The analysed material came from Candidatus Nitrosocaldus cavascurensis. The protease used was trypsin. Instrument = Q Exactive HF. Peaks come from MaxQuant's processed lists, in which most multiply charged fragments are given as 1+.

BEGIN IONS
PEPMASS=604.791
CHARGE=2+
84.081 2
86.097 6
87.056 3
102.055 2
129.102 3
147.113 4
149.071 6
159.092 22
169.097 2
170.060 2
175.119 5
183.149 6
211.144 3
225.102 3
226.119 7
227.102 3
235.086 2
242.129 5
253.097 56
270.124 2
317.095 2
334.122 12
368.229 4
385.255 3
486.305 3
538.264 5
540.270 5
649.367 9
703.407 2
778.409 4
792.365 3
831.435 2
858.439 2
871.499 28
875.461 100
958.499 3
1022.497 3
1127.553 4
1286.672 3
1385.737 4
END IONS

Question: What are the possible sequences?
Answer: WM(ox)PEYTPLR
Confidence: 99%

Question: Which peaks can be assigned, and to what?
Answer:
- 175.119: y1+
- 385.255: y3+
- 486.305: y4+
- 649.367: y5+
- 778.409: y6+
- 875.461: y7+
- 1022.497: y8+
- 334.122: b2+
- 368.229: y3-NH3+
- 858.439: y7-NH3+
- 958.499: y8-CH4SO+
- 270.124: b2-CH4SO+
- 183.149: PL-CO internal
- 211.144: PL internal
- 227.102: PE internal
- 86.097: immonium L/I
- 102.055: immonium E
- 159.092: immonium W

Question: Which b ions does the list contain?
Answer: b2.

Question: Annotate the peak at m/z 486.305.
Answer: Assignment for m/z 486.305: y4+, i.e. the last 4 residues (TPLR), charge 1+.